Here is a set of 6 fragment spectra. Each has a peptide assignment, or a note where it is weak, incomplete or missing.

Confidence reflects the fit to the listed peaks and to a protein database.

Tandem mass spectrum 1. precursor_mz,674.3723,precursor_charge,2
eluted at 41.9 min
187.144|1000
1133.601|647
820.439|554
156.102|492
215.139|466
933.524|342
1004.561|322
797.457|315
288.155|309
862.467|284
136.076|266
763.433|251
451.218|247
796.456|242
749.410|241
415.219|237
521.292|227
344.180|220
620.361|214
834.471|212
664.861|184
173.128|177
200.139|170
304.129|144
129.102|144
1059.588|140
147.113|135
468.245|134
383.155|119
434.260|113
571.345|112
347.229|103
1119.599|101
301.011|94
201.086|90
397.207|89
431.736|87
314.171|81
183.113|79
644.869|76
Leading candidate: TIEALAEVSSK[+72.0211]K (prob. 0.90)
Elemental formula: C58H102N14O22
Precursor error: +0.5 ppm
Source protein: Apolipophorins (LOC113210405, A0A9C6UD72)
Residues: 2188-2199
Neutral mass: 1346.730 Da
Annotated peaks:
- 129.10: y(1)-H2O
- 147.11: y(1)
- 187.14: a(2)
- 201.09: internal EA
- 215.14: b(2)
- 288.16: internal SK[+72.0211]
- 314.17: internal IEA
- 344.18: b(3)
- 347.23: y(2)
- 397.21: b(4)-H2O
- 415.22: b(4)
- 434.26: y(3)
- 521.29: y(4)
- 620.36: y(5)
- 820.44: y(7)
- 933.52: y(8)
- 1004.56: y(9)
- 1133.60: y(10)

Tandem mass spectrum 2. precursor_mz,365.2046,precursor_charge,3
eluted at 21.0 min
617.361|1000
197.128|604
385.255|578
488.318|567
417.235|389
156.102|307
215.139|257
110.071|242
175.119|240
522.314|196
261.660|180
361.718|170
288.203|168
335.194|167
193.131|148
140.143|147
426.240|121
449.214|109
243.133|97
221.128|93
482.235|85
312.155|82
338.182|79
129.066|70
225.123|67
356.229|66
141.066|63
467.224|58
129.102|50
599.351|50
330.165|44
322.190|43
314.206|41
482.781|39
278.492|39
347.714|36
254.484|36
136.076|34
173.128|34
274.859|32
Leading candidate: ELEK[+72.0211]HPLR (prob. 0.75)
Neutral mass: 1092.592 Da
Annotated peaks:
- 110.07: H immonium
- 175.12: y(1)
- 193.13: y(3)++
- 215.14: a(2)
- 225.12: b(2)-H2O
- 243.13: b(2)
- 261.66: y(4)++
- 288.20: y(2)
- 312.16: internal EK[+72.0211]-H2O
- 322.19: y(7)+++
- 330.17: internal EK[+72.0211]
- 338.18: internal K[+72.0211]H
- 361.72: y(5)++
- 385.26: y(3)
- 417.24: y(6)-H2O++
- 426.24: y(6)++
- 449.21: internal EK[+72.0211]H-H2O
- 467.22: internal EK[+72.0211]H
- 482.78: y(7)++
- 522.31: y(4)

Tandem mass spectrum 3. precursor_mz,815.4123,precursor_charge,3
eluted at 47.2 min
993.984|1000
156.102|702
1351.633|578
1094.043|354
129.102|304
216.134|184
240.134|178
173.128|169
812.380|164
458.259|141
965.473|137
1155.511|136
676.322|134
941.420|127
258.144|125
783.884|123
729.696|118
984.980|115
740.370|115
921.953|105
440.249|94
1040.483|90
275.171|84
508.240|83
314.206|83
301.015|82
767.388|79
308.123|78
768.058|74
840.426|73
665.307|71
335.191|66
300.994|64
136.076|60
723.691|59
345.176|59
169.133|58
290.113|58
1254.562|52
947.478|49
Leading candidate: GSIK[+72.0211]GSYLSKPVDVEFNSESTK (prob. 0.90)
Elemental formula: C107H170N26O39
Precursor error: +1.3 ppm
Source protein: Apolipophorins (LOC113210405, A0A9C6UD72)
Residues: 1643-1664
Neutral mass: 2443.215 Da
Annotated peaks:
- 129.10: y(1)-H2O
- 136.08: Y immonium
- 216.13: internal SK
- 240.13: b(3)-H2O
- 258.14: b(3)
- 290.11: internal GSY-H2O
- 308.12: internal GSY
- 314.21: internal IK[+72.0211]
- 335.19: y(3)
- 345.18: internal K[+72.0211]GS
- 440.25: b(4)-H2O
- 458.26: b(4)
- 508.24: internal K[+72.0211]GSY
- 665.31: y(6)
- 676.32: y(12)++
- 729.70: y(19)+++
- 740.37: y(13)++
- 767.39: y(20)+++
- 783.88: y(14)++
- 812.38: y(7)
- 840.43: y(15)++
- 921.95: y(16)++
- 941.42: y(8)
- 947.48: b(17)++
- 965.47: y(17)++
- 984.98: y(18)-H2O++
- 993.98: y(18)++
- 1040.48: y(9)
- 1094.04: y(19)++
- 1155.51: y(10)
- 1351.63: y(12)

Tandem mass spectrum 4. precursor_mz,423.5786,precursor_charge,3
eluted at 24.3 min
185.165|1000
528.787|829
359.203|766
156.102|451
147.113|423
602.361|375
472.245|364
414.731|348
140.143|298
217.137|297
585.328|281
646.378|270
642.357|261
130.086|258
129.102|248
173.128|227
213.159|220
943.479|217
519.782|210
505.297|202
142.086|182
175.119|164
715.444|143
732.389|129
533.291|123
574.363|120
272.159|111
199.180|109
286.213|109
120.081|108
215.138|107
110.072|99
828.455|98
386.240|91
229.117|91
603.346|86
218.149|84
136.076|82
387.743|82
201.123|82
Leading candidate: VILDK[+58.0055]HTGTVK (prob. 0.75)
Neutral mass: 1267.714 Da
Annotated peaks:
- 110.07: H immonium
- 129.10: y(1)-H2O
- 130.09: y(1)-NH3
- 147.11: y(1)
- 173.13: internal TV-CO
- 185.17: a(2)
- 201.12: internal TV
- 213.16: b(2)
- 229.12: internal LD
- 386.24: y(4)-H2O
- 414.73: y(7)++
- 472.25: y(8)++
- 505.30: y(5)
- 519.78: y(9)-H2O++
- 528.79: y(9)++
- 585.33: y(10)++
- 642.36: y(6)
- 828.46: y(7)
- 943.48: y(8)

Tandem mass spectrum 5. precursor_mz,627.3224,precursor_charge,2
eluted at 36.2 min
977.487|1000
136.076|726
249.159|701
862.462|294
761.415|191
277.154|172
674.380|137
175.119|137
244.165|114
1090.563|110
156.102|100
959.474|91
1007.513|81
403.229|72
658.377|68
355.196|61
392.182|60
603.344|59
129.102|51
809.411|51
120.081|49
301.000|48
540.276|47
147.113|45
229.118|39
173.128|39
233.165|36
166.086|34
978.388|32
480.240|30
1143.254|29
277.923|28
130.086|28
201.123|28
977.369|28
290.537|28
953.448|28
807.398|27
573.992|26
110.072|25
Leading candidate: YLDTSAK[+72.0211]LDR (prob. 0.90)
Elemental formula: C54H88N14O20
Precursor error: +0.3 ppm
Source protein: Apolipophorins (LOC113210405, A0A9C6UD72)
Residues: 1414-1423
Neutral mass: 1252.630 Da
Annotated peaks:
- 136.08: Y immonium
- 175.12: y(1)
- 201.12: internal LD-CO
- 229.12: internal LD
- 249.16: a(2)
- 277.15: b(2)
- 392.18: b(3)
- 403.23: y(3)
- 480.24: y(8)-H2O++
- 603.34: y(4)
- 674.38: y(5)
- 761.42: y(6)
- 862.46: y(7)
- 959.47: y(8)-H2O
- 977.49: y(8)
- 1090.56: y(9)

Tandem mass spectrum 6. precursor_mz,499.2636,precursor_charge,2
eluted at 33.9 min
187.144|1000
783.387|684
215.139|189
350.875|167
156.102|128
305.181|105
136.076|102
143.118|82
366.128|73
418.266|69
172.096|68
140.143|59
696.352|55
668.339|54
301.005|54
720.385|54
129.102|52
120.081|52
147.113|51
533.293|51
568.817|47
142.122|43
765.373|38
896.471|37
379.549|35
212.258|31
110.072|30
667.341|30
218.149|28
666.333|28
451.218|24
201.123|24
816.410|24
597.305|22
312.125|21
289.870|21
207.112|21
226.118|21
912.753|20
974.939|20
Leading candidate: TLSYDLSAK (prob. 0.99)
Elemental formula: C44H72N10O16
Precursor error: -0.1 ppm
Source protein: Apolipophorins (LOC113210405, A0A9C6UD72)
Residues: 1286-1294
Neutral mass: 996.513 Da
Annotated peaks:
- 129.10: y(1)-H2O
- 136.08: Y immonium
- 147.11: y(1)
- 187.14: a(2)
- 201.12: y(2)-NH3
- 215.14: b(2)
- 218.15: y(2)
- 305.18: y(3)
- 366.13: internal SYD
- 418.27: y(4)
- 533.29: y(5)
- 696.35: y(6)
- 765.37: y(7)-H2O
- 783.39: y(7)
- 896.47: y(8)

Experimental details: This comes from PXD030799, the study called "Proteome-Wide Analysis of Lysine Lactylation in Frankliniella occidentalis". Species: Frankliniella sp. BIOUG14947-G11. Survey of lysine lactylation across the proteome of the western flower thrips, a vector of plant viruses. Whole thrips proteins were digested and lactylated peptides were enriched with an anti-lactyllysine antibody; there are no experimental groups. Enzymatic digestion was performed using trypsin. MS/MS on Q Exactive HF, fragmentation by HCD.